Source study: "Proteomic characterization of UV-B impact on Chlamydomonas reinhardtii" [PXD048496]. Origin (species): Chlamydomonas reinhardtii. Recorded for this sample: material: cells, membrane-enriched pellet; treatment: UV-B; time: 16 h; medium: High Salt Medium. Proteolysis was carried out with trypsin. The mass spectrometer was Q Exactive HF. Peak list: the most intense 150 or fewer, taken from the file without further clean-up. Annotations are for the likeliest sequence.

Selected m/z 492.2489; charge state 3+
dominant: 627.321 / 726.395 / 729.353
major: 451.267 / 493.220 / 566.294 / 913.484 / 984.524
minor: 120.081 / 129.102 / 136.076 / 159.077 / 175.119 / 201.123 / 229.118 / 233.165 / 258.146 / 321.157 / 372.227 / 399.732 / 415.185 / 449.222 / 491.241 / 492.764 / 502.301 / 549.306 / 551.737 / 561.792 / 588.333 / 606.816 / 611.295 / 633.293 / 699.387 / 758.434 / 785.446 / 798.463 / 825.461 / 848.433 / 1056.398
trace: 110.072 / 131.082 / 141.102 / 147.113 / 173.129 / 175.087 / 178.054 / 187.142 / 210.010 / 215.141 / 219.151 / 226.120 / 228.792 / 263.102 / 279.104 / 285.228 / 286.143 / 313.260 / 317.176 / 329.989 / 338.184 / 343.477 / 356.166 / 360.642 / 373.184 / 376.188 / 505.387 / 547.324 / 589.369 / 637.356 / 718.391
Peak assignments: 729.353: y5; 566.294: y4; 451.267: y3; 120.081: F immonium; 136.076: Y immonium; 633.293: b5; 175.119: y1; 321.157: y2-NH3; 338.184: y2; 373.184: b3-NH3
Proposed peptide: NFKDQIYDIYR 0.99
Modifications: none
Molecular formula: C68H99N17O20
Backbone bonds with an ion: 6 of 10
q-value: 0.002
Protein: RNA helicase (CHLRE_03g199647v5, A0A2K3DZM1)
Observed mass: 1473.725 Da
Likely also present: LFDLADVANRNPK (3+), giving 147.113: y1; 376.188: b3; 699.387: y6; 798.463: y7; 913.484: y8; 984.524: y9